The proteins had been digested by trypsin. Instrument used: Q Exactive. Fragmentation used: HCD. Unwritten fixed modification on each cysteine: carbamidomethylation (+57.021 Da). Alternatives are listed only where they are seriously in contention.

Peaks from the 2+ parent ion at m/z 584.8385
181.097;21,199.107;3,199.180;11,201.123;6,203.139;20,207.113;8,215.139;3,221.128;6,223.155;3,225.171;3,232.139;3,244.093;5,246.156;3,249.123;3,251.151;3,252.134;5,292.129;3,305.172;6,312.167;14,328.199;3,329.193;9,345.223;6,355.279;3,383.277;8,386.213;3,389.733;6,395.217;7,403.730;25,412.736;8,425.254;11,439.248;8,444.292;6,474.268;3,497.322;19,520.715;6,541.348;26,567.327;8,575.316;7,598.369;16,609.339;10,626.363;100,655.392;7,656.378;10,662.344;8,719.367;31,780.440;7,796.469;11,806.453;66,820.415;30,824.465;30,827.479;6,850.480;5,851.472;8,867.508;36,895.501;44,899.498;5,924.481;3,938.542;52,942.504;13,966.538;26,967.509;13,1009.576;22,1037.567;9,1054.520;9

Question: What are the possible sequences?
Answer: RIINEPTAAAL
Confidence: highly likely
Close rivals: RLLNEPTAAAI (less likely)
The sequence fits with Ile and with Leu.

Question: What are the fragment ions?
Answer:
mz,ion
181.097,int(PT-H2O)
199.107,int(PT)
203.139,y2
244.093,int(NE)
305.172,b5-NH3++
355.279,a3
383.277,b3
403.730,b7-H2O++
412.736,b7++
439.248,b8-H2O++
497.322,b4
598.369,a5
609.339,b5-NH3
626.363,b5
796.469,a7
806.453,b7-H2O
824.465,b7
867.508,a8
895.501,b8
938.542,a9
966.538,b9
1009.576,a10
1037.567,b10

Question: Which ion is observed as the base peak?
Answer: m/z 626.363 is due to b5, that is, the first 5 residues (RIINE), charge 1+.

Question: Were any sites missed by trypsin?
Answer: 1 found, after R1.

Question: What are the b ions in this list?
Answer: b3, b4, b5, b7, b8, b9 and b10.